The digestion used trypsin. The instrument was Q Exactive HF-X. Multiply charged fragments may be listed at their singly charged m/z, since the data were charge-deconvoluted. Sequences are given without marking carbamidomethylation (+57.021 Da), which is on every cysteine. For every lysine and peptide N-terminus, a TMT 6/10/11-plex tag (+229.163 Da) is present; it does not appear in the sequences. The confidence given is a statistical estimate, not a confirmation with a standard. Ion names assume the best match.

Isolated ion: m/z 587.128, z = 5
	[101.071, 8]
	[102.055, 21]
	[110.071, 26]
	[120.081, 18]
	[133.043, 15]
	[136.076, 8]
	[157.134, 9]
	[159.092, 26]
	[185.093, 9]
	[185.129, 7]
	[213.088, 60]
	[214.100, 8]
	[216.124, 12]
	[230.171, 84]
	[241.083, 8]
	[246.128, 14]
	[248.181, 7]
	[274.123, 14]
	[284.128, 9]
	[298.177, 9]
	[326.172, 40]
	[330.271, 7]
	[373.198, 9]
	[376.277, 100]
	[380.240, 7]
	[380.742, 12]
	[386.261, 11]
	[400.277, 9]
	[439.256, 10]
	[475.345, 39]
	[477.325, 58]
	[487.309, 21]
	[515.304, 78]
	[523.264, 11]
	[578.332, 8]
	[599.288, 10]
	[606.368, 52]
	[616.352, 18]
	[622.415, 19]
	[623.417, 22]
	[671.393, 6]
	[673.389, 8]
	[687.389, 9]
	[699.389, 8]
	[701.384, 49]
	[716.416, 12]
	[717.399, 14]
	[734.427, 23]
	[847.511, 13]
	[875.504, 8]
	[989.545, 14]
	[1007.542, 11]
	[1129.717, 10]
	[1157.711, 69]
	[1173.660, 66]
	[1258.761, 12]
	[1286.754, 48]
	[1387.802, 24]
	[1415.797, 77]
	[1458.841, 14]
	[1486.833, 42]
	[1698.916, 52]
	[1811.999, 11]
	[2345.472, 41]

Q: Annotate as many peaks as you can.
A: y1 +K at 376.277; y2 +T at 477.325; y3 +E at 606.368; y4 +Q at 734.427; y5 +L at 847.511; y6 +C at 1007.542; b2 +GL at 400.277; b3 +D at 515.304; b4 +W at 701.384; b6 +VK at 1157.711; b7 +E at 1286.754; b8 +E at 1415.797; b9 +A at 1486.833; b11 +PD at 1698.916; b12 +I at 1811.999; y4-18 at 716.416; y4-17 at 717.399; a3 at 487.309; a4 at 673.389; a6 at 1129.717; a7 at 1258.761; a8 at 1387.802; a9 at 1458.841; int PD-28 at 185.093; int PD at 213.088; int LC-28 at 246.128; int LC at 274.123; int PDI at 326.172; int PDIL at 439.256; int PDILC at 599.288; int KEE at 616.352; int KEEA at 687.389; immonium Q at 101.071; immonium E at 102.055; immonium C(cam) at 133.043; immonium W at 159.092; intact tag at 230.171

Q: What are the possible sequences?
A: GLDWVKEEAPDILCLQETK, 99%

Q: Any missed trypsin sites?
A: Number missed: 1, directly after K6.

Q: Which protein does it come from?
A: DNA repair nuclease/redox regulator APEX1 (APEX1, P27695), residues 80 to 98.

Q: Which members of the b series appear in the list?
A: b2, b3, b4, b6, b7, b8, b9, b11 and b12.